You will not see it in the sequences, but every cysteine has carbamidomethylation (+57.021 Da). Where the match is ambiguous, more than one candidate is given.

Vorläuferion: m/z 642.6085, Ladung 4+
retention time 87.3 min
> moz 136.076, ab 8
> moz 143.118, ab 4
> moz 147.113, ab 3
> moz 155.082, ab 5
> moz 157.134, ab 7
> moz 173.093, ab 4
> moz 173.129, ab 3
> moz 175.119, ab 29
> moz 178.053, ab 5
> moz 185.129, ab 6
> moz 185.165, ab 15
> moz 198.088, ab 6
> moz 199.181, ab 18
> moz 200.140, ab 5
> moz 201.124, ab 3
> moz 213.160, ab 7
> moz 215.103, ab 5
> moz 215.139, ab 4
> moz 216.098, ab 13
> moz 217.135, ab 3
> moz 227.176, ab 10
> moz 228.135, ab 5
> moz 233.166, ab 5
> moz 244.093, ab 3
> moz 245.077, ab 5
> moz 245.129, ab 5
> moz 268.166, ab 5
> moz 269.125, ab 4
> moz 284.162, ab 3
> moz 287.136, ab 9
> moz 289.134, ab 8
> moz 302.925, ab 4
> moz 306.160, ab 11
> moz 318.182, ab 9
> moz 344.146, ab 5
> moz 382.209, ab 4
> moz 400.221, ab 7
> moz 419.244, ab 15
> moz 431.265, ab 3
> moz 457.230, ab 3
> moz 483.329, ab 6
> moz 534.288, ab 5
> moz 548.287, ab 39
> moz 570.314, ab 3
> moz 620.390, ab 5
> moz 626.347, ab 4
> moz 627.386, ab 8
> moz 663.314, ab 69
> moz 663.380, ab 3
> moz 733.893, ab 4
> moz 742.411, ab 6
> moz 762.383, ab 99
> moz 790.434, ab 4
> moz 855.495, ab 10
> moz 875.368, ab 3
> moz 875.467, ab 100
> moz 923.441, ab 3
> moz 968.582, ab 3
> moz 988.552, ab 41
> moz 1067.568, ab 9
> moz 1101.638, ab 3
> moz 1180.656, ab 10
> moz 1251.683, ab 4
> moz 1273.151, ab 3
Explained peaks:
internal-AT-H2O: 155.082
internal-IA-CO: 157.134
internal-AT: 173.093
internal-TV-CO: 173.129
y1: 175.119
internal-IA: 185.129
internal-VI-CO: 185.165
internal-TN-H2O: 198.088
internal-LL-CO: 199.181
internal-NI-CO: 200.140
internal-TV: 201.124
internal-VI: 213.160
internal-VD: 215.103
internal-TN: 216.098
internal-LL: 227.176
internal-NI: 228.135
b4-H2O^2: 233.166
internal-DE: 245.077
internal-ATN-H2O: 269.125
internal-ATN: 287.136
y2-NH3: 289.134
y2: 306.160
internal-VDE: 344.146
internal-IATN: 400.221
y3: 419.244
internal-LVDE: 457.230
b4: 483.329
b9^2: 534.288
y4: 548.287
b5: 620.390
b11^2: 626.347
y5: 663.314
b13^2: 733.893
y13-NH3^2: 742.411
y6: 762.383
b14^2: 790.434
y7: 875.467
y8: 988.552
b9: 1067.568
y9: 1101.638
b10: 1180.656
b11: 1251.683
Peptide: KQLLHSCTVIATNILLVDEIMR - 99%
Elemental formula: C112H195N31O33S2 | Calculated mass: 2566.3975 Da | Error: +2.9 ppm | Share of listed intensity explained: 86% | Bond coverage: 14 of 21 | Residues the ladder does not order: K1-L4, S6-V9, T12-N13

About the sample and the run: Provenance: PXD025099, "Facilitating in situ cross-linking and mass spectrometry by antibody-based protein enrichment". Sample organism: Homo sapiens. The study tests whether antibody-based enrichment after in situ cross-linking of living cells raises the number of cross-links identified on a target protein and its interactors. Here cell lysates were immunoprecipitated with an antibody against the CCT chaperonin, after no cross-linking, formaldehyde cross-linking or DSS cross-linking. The sample: material: cells; treatment: in situ cross-linking with DSS; extract: anti-CCT antibody immunoprecipitation. Peptides were produced with trypsin as the protease. The peptide ions were fragmented by HCD; the mass spectrometer was Q Exactive HF.